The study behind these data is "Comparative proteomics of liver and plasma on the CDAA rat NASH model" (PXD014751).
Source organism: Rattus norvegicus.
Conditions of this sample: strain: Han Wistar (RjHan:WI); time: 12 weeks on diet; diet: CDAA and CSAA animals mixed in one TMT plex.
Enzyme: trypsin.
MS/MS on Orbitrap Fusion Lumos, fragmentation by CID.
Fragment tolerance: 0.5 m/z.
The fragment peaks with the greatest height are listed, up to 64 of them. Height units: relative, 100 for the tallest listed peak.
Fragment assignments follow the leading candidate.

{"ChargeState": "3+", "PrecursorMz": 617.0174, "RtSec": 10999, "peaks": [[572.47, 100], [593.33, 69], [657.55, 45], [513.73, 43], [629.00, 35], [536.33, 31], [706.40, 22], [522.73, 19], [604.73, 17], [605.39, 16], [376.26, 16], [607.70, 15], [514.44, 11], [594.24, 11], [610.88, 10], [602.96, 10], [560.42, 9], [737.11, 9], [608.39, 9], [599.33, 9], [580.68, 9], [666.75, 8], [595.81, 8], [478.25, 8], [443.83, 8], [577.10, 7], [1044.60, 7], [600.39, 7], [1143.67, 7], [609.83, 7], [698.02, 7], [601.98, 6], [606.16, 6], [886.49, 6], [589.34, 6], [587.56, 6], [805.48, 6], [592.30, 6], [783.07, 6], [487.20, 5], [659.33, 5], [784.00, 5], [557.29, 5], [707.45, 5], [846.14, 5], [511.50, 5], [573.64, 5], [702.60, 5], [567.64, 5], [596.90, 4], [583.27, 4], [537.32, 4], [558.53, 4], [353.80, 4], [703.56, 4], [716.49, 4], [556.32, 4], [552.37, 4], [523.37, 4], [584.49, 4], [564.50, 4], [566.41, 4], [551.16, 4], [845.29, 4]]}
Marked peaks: {"y1 +K(+229.16)": 376.26, "y2 +C(+57.02)": 536.33, "y3 +G": 593.33, "y4 +I": 706.40, "y5 +V": 805.48, "b7": 886.49, "b7 2+": 443.83, "b9 +SA": 1044.60, "b9 2+": 522.73, "b10 +V": 1143.67, "b10 2+": 572.47, "b11 2+ +I": 629.00, "b12 2+ +G": 657.55, "b4-H2O": 599.33, "b9-H2O 2+": 513.73, "y2 isotope": 537.32, "y3 isotope": 594.24, "y4 isotope": 707.45}
Match: (+229.16)-GLGC(+57.02)VGLSAVIGC(+57.02)K(+229.16)
Match confidence: near certain
PTMs: a TMT 6/10/11-plex tag on the N-terminus, carbamidomethylation on C4, carbamidomethylation on C13 and a TMT 6/10/11-plex tag on K14; Molecular formula: C74[13C]8H143N19[15N]2O22S2; Precursor mass error: -3.4 ppm; Bond coverage: 6 of 13; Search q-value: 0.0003; From protein: All-trans-retinol dehydrogenase [NAD(+)] ADH4 (Adh4, Q64563); Termini: one end was not made by the enzyme; Order not fixed by the main ion series: G1-L7, S8-A9